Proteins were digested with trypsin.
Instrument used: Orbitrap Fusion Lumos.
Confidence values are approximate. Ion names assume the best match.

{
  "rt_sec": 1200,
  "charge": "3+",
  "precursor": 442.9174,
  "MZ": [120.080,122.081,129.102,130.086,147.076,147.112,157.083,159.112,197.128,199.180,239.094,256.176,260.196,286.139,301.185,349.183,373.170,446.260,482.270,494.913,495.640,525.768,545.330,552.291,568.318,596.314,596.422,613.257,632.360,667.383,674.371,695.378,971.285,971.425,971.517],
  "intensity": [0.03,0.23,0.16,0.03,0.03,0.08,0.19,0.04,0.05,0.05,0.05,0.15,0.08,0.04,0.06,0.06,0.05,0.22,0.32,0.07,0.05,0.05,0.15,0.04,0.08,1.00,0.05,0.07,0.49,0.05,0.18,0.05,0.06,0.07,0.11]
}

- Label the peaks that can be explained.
  147.112 (y1 +K) | 260.196 (y2 +I) | 446.260 (y4 +GE) | 545.330 (y5 +V) | 632.360 (y6 +S) | 256.176 (b2 +RV) | 482.270 (b4 +PE) | 596.314 (b5 +N) | 695.378 (b6 +V) | 129.102 (y1-H2O) | 130.086 (y1-NH3) | 120.080 (b2-NH3²⁺) | 525.768 (b10-NH3²⁺) | 568.318 (a5) | 667.383 (a6) | 197.128 (int. VP) | 286.139 (int. VGE) | 373.170 (int. SVGE)

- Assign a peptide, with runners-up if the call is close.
  RVPENVSVGEIK (confidence 99%)

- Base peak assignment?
  Ion: b5. m/z: 596.314. Corresponds to the first 5 residues (RVPEN), charge 1+.